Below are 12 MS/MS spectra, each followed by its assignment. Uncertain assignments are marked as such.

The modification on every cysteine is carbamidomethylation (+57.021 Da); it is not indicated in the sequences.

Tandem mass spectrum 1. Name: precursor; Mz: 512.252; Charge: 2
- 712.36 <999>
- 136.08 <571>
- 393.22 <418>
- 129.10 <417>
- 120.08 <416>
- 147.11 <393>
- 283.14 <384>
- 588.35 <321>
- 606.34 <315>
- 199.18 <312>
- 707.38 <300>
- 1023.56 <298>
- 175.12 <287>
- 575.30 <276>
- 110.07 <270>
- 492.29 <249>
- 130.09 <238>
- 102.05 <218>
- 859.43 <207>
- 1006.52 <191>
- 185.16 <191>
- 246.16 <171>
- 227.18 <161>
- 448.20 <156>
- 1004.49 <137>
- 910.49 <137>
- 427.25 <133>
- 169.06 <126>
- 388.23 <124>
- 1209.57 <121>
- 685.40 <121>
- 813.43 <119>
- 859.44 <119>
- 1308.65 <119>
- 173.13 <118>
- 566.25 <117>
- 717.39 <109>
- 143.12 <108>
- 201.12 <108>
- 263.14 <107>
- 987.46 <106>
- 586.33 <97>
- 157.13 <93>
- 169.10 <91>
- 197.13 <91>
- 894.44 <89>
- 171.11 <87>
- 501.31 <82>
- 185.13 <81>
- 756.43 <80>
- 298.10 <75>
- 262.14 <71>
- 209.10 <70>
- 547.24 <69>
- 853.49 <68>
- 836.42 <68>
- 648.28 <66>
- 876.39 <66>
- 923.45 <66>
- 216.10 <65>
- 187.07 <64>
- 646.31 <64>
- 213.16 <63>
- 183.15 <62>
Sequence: YFHAELDK isolated at M+1 (strong, 95%)
Modifications: none; Elemental formula: C48H67N11O14; Bond coverage: 6 of 7; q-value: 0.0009
Assigned peaks: 147.11 is y1 +K, 262.14 is y2 +D, 575.30 is y5 +AEL, 712.36 is y6 +H, 859.43 is y7 +F, 448.20 is b3 +YFH, 648.28 is b5 +AE, 876.39 is b7 +LD, 129.10 is y1-H2O, 130.09 is y1-NH3, 283.14 is a2, 102.05 is E immonium, 110.07 is H immonium, 120.08 is F immonium, 136.08 is Y immonium

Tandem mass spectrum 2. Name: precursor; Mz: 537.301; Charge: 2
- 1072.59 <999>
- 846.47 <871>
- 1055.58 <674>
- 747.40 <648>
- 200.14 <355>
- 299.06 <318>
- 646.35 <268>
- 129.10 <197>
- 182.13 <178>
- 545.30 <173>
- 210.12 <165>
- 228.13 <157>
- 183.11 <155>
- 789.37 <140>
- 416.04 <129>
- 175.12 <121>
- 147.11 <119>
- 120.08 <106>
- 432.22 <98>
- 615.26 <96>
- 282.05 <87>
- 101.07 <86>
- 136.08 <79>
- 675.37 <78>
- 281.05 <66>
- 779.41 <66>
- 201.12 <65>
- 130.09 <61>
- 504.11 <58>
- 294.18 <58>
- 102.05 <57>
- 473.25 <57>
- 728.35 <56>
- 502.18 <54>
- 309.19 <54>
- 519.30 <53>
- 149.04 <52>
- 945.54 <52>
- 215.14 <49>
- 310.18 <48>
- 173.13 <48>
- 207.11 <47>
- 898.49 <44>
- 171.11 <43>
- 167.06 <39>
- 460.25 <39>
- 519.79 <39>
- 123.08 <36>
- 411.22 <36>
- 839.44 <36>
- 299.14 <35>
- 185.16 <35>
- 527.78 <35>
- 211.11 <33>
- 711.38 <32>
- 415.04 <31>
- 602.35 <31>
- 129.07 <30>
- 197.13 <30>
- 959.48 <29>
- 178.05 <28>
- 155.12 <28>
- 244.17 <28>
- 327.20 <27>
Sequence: QVVTTLQER (very strong, 99%)
Modifications: none; Elemental formula: C45H80N14O16; Bond coverage: 7 of 8; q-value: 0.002
Assigned peaks: 175.12 is y1 +R, 432.22 is y3 +QE, 545.30 is y4 +L, 646.35 is y5 +T, 747.40 is y6 +T, 846.47 is y7 +V, 945.54 is y8 +V, 228.13 is b2 +QV, 327.20 is b3 +V, 210.12 is b2-H2O, 211.11 is b2-NH3, 309.19 is b3-H2O, 310.18 is b3-NH3, 411.22 is b4-NH3, 101.07 is a1, 200.14 is a2, 102.05 is E immonium

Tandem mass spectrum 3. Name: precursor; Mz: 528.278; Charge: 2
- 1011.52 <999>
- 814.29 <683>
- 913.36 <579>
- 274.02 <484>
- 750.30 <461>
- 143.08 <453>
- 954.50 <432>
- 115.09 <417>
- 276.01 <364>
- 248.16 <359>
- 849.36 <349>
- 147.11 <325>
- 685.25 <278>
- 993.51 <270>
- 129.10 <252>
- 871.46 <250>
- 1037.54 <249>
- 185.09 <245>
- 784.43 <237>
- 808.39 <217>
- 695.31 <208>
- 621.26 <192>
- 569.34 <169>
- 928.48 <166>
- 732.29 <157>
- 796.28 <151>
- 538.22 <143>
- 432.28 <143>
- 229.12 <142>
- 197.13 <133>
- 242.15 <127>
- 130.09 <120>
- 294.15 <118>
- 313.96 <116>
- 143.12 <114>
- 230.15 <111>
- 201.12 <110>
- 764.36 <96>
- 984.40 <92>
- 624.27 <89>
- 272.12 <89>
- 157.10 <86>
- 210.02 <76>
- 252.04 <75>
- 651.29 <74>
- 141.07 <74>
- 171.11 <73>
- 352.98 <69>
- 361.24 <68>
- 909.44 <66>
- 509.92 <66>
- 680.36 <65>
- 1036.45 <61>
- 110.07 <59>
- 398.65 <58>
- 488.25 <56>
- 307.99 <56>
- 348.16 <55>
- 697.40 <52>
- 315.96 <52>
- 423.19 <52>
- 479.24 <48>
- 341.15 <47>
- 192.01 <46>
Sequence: [+26.0157]-TGSSQHAITK (weak, 60%); else something else (weak, 40%)
Assigned peaks: 147.11 is y1 +K, 248.16 is y2 +T, 361.24 is y3 +I, 432.28 is y4 +A, 569.34 is y5 +H, 697.40 is y6 +Q, 784.43 is y7 +S, 871.46 is y8 +S, 928.48 is y9 +G, 185.09 is b2 +[+26.0157]-TG, 272.12 is b3 +S, 624.27 is b6 +SQH, 695.31 is b7 +A, 348.16 is b7++, 808.39 is b8 +I, 909.44 is b9 +T, 129.10 is y1-H2O, 130.09 is y1-NH3, 230.15 is y2-H2O, 341.15 is b4-H2O, 157.10 is a2, 110.07 is H immonium

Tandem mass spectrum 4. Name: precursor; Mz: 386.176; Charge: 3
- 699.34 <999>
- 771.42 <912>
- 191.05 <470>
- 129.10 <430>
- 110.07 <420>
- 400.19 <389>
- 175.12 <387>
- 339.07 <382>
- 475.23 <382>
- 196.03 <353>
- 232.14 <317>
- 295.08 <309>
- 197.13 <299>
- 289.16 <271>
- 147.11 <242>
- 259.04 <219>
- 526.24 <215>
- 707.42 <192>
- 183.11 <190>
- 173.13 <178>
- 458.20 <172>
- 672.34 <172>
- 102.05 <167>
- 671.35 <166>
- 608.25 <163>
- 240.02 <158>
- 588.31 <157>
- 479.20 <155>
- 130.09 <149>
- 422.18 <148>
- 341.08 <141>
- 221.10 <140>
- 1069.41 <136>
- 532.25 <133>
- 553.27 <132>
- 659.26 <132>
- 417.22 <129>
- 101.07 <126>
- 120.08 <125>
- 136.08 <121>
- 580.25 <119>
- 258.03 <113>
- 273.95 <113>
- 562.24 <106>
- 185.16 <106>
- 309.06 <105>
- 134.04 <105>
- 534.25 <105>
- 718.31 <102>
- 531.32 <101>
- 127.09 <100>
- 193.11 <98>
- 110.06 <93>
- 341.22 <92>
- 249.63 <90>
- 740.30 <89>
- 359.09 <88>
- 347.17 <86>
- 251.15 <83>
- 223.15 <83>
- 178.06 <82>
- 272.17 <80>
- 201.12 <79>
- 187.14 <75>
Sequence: [+26.0157]-QFHGEDQNR (weak, 50%); else something else (weak, 50%)
Assigned peaks: 175.12 is y1 +R, 289.16 is y2 +N, 417.22 is y3 +Q, 532.25 is y4 +D, 718.31 is y6 +GE, 740.30 is b6, 400.19 is y3-NH3, 422.18 is b3-NH3, 479.20 is b4-NH3, 608.25 is b5-NH3, 127.09 is a1, 101.07 is Q immonium, 102.05 is E immonium, 110.07 is H immonium, 120.08 is F immonium

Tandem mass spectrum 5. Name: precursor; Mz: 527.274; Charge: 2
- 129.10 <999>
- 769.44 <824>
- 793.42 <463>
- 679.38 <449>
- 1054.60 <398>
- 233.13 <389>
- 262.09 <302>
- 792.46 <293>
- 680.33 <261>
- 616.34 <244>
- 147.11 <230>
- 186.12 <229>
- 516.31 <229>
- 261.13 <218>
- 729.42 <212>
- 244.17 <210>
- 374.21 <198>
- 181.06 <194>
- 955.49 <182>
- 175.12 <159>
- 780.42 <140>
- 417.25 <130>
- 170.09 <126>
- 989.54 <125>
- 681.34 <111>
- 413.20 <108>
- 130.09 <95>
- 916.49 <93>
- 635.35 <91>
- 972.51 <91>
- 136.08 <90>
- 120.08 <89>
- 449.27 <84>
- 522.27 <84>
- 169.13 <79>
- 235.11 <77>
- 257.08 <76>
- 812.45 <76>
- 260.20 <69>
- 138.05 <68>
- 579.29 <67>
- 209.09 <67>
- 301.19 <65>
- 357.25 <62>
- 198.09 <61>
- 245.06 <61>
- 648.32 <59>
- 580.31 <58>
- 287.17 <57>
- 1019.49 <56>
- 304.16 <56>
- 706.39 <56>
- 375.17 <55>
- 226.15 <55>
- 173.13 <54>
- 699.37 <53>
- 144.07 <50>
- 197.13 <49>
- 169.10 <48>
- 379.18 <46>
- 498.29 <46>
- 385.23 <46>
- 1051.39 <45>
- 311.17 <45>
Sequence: NM[+15.9949]LYGQALK (very strong, 99%)
Modifications: oxidation on M2; Elemental formula: C46H76N12O14S; Bond coverage: 5 of 8; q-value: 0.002
Assigned peaks: 147.11 is y1 +K, 260.20 is y2 +L, 516.31 is y5 +GQA, 679.38 is y6 +Y, 792.46 is y7 +L, 262.09 is b2 +NM[+15.9949], 375.17 is b3 +L, 129.10 is y1-H2O, 130.09 is y1-NH3, 198.09 is b2-CH4SO, 245.06 is b2-NH3, 311.17 is b3-CH4SO, 136.08 is Y immonium

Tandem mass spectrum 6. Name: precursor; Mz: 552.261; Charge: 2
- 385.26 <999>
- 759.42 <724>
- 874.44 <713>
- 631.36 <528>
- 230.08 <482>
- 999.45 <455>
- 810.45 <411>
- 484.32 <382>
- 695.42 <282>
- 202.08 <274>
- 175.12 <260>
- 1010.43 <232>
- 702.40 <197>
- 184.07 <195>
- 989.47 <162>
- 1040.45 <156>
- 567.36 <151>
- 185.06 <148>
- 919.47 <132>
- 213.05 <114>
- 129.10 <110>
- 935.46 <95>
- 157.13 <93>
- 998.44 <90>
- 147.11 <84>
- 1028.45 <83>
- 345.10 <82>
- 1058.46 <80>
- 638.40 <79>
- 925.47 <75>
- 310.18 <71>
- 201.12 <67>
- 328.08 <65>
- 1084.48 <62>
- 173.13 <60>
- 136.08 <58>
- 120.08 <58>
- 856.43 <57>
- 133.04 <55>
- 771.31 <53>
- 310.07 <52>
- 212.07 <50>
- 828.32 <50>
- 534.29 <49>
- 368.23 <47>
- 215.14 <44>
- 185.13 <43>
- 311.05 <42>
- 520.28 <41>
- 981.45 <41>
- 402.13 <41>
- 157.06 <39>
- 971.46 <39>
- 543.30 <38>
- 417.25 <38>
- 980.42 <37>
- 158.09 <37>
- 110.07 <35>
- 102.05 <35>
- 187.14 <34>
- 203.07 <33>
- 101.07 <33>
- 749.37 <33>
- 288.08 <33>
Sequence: NDN[+0.9840]GAM[+15.9949]VPLR (weak, 60%); else NDN[+0.9840]GAM[+15.9949]VPIR (weak, 40%)
Assigned peaks (top candidate): 175.12 is y1 +R, 385.26 is y3 +PL, 484.32 is y4 +V, 631.36 is y5 +M[+15.9949], 702.40 is y6 +A, 759.42 is y7 +G, 874.44 is y8 +N[+0.9840], 989.47 is y9 +D, 230.08 is b2 +ND, 345.10 is b3 +N[+0.9840], 402.13 is b4 +G, 158.09 is y1-NH3, 368.23 is y3-NH3, 567.36 is y5-CH4SO, 638.40 is y6-CH4SO, 695.42 is y7-CH4SO, 810.45 is y8-CH4SO, 925.47 is y9-CH4SO, 971.46 is y9-H2O, 212.07 is b2-H2O, 213.05 is b2-NH3, 328.08 is b3-NH3, 202.08 is a2, 288.08 is internal DN[+0.9840]G

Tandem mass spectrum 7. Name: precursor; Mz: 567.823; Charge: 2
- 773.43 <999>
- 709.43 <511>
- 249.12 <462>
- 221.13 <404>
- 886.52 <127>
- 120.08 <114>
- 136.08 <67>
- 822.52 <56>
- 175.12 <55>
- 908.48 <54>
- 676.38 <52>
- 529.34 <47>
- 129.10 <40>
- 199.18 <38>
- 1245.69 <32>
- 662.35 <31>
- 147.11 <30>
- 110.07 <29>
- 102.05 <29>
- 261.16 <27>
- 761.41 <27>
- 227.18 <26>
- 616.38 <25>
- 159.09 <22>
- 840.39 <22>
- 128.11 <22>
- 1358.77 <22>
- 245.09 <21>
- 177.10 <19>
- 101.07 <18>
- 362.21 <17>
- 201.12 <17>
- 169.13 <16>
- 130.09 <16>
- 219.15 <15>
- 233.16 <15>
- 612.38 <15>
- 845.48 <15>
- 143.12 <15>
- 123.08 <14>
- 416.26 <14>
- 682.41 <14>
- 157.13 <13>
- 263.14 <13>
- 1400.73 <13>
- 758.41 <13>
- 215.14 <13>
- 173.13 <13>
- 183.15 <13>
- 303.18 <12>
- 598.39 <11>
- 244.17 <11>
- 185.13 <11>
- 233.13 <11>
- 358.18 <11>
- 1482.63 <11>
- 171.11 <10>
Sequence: TFIPM[+15.9949]LLQR (very strong, 99%)
Modifications: oxidation on M5; Elemental formula: C52H87N13O13S; Bond coverage: 7 of 8; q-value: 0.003
Assigned peaks: 175.12 is y1 +R, 303.18 is y2 +Q, 416.26 is y3 +L, 529.34 is y4 +L, 676.38 is y5 +M[+15.9949], 773.43 is y6 +P, 886.52 is y7 +I, 249.12 is b2 +TF, 362.21 is b3 +I, 612.38 is y5-CH4SO, 709.43 is y6-CH4SO, 822.52 is y7-CH4SO, 221.13 is a2, 199.18 is internal LL-CO, 227.18 is internal LL, 233.16 is internal FI-CO, 245.09 is internal PM[+15.9949], 261.16 is internal FI, 358.18 is internal IPM[+15.9949], 101.07 is Q immonium, 120.08 is F immonium

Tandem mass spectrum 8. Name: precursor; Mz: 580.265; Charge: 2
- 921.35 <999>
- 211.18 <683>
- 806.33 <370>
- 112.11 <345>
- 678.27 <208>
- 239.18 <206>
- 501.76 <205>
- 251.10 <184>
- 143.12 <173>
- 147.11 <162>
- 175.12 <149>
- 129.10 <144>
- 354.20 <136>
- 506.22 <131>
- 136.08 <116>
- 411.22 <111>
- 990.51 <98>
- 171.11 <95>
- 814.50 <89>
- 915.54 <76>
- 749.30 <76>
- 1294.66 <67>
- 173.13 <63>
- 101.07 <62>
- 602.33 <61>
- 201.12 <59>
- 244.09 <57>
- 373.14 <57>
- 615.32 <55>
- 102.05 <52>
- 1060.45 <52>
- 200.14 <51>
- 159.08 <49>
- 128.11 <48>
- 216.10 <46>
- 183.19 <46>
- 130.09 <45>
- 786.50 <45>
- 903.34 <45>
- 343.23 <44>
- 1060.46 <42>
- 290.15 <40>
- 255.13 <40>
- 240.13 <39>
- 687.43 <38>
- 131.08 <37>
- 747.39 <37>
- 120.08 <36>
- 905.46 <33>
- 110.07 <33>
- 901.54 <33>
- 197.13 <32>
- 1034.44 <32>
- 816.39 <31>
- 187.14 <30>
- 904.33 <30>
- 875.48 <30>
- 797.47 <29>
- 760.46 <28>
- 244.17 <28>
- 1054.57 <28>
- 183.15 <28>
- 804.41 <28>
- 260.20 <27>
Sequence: [+26.0157]-VLDGAGDSEDR (moderate, 70%); else something else (very weak, 30%)
Assigned peaks: 175.12 is y1 +R, 290.15 is y2 +D, 506.22 is y4 +SE, 678.27 is y6 +GD, 749.30 is y7 +A, 806.33 is y8 +G, 921.35 is y9 +D, 1034.44 is y10 +L, 239.18 is b2 +[+26.0157]-VL, 354.20 is b3 +D, 411.22 is b4 +G, 903.34 is y9-H2O, 904.33 is y9-NH3, 211.18 is a2, 244.09 is internal DGA, 102.05 is E immonium

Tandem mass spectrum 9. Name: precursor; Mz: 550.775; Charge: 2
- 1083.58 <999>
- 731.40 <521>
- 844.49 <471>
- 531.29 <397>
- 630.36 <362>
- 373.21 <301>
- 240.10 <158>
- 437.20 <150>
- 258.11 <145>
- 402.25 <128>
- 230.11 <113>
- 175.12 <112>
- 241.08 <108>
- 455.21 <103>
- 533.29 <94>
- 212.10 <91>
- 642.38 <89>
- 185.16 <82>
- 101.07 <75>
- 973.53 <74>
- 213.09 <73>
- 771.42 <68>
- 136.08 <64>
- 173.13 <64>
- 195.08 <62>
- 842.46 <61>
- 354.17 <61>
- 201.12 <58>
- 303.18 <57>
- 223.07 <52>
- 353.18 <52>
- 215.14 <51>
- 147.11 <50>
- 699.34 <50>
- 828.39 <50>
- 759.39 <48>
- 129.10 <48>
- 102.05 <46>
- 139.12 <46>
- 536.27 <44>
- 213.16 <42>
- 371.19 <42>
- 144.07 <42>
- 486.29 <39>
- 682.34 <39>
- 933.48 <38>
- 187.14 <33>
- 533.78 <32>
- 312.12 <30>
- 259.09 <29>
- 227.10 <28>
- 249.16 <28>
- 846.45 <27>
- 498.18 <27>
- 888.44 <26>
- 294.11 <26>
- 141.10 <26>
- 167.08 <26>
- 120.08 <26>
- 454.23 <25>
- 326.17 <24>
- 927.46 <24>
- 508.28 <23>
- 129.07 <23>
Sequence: [+42.0106]-ESAEGVIPEK (very weak, 35%); else something else (moderate, 65%)
Assigned peaks: 147.11 is y1 +K, 373.21 is y3 +PE, 486.29 is y4 +I, 642.38 is y6 +GV, 771.42 is y7 +E, 842.46 is y8 +A, 259.09 is b2 +[+42.0106]-ES, 129.10 is y1-H2O, 241.08 is b2-H2O, 312.12 is b3-H2O, 498.18 is b5-H2O, 144.07 is a1, 102.05 is E immonium

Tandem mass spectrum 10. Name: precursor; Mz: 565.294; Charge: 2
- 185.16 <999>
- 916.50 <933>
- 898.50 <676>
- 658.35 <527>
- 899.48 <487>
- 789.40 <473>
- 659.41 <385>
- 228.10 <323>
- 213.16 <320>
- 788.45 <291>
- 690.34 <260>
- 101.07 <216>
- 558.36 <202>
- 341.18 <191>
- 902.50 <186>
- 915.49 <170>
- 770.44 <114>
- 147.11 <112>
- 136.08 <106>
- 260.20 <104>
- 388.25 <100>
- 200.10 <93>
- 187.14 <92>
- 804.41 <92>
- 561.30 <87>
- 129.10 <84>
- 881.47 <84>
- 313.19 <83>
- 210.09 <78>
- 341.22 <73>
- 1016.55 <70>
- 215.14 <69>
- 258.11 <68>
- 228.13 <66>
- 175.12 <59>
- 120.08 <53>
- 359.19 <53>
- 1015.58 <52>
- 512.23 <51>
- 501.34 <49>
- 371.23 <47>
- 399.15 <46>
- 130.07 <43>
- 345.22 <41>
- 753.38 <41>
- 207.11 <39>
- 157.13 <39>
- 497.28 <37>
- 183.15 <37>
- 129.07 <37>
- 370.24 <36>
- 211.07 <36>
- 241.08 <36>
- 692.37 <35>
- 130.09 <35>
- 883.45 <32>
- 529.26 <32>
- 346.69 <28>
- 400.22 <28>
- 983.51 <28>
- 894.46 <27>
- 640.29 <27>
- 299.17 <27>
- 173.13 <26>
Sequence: [+42.0106]-NALVESEGLR (moderate, 75%); else something else (very weak, 25%)
Assigned peaks: 175.12 is y1 +R, 345.22 is y3 +GL, 561.30 is y5 +SE, 690.34 is y6 +E, 789.40 is y7 +V, 902.50 is y8 +L, 228.10 is b2 +[+42.0106]-NA, 341.18 is b3 +L, 210.09 is b2-H2O, 211.07 is b2-NH3, 129.07 is a1, 200.10 is a2, 313.19 is a3

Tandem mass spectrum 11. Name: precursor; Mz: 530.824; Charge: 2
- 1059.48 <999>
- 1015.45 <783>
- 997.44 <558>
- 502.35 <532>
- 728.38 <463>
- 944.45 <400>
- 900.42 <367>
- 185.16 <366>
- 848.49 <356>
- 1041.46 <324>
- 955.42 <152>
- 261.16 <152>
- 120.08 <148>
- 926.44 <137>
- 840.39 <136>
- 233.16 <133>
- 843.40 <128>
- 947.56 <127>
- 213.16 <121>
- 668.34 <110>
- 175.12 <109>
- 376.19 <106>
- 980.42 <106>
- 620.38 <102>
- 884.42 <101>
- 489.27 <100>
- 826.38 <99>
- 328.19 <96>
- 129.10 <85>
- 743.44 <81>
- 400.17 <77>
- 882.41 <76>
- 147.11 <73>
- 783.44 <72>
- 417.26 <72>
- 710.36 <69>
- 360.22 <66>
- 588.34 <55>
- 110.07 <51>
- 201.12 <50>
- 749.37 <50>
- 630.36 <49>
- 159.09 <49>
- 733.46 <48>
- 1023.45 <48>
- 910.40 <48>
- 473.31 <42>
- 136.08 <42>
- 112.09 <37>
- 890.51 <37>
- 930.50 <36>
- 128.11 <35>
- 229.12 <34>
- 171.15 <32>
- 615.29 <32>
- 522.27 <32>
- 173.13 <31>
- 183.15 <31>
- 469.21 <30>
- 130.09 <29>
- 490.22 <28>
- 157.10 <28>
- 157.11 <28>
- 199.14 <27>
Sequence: IVDIFLVNK (very strong, 99%)
Modifications: none; Elemental formula: C51H85N11O13; Bond coverage: 8 of 8; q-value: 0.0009
Assigned peaks: 147.11 is y1 +K, 261.16 is y2 +N, 360.22 is y3 +V, 473.31 is y4 +L, 620.38 is y5 +F, 733.46 is y6 +I, 848.49 is y7 +D, 947.56 is y8 +V, 213.16 is b2 +IV, 328.19 is b3 +D, 588.34 is b5 +IF, 129.10 is y1-H2O, 130.09 is y1-NH3, 185.16 is a2, 120.08 is F immonium

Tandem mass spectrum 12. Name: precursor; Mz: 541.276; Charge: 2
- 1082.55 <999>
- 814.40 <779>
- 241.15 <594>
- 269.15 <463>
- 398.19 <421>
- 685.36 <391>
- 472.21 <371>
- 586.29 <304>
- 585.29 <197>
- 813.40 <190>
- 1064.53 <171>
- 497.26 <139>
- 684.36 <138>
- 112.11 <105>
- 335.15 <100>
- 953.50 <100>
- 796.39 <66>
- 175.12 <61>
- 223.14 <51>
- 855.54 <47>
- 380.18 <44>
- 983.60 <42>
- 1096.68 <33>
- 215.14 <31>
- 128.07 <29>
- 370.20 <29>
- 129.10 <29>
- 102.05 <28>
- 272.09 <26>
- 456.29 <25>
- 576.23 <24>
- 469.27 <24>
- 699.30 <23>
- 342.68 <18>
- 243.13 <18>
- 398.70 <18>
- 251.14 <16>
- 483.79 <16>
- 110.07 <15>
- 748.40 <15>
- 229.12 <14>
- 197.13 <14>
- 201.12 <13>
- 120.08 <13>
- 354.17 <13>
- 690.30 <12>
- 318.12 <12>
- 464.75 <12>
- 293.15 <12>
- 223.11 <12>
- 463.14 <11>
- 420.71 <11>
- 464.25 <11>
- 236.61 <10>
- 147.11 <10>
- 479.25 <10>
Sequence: [+26.0157]-ELEVIHCR (moderate, 70%); else something else (very weak, 30%)
Assigned peaks: 175.12 is y1 +R, 335.15 is y2 +C, 472.21 is y3 +H, 585.29 is y4 +I, 293.15 is y4++, 684.36 is y5 +V, 342.68 is y5++, 813.40 is y6 +E, 269.15 is b2 +[+26.0157]-EL, 398.19 is b3 +E, 497.26 is b4 +V, 318.12 is y2-NH3, 251.14 is b2-H2O, 380.18 is b3-H2O, 479.25 is b4-H2O, 128.07 is a1, 241.15 is a2, 370.20 is a3, 469.27 is a4, 201.12 is internal EV-CO, 215.14 is internal LE-CO, 229.12 is internal EV, 243.13 is internal LE, 102.05 is E immonium, 110.07 is H immonium

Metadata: The analysed material came from Nicotiana benthamiana. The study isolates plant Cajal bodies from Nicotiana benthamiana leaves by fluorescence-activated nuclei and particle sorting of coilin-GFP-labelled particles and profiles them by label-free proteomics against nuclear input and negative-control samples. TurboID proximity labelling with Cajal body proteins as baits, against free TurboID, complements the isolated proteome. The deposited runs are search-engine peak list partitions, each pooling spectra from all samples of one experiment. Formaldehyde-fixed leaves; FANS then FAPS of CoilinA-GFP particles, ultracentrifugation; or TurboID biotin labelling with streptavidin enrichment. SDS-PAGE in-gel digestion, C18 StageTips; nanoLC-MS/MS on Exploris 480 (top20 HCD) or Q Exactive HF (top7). Enzyme: trypsin. Peaks come from MaxQuant's processed lists, in which most multiply charged fragments are given as 1+.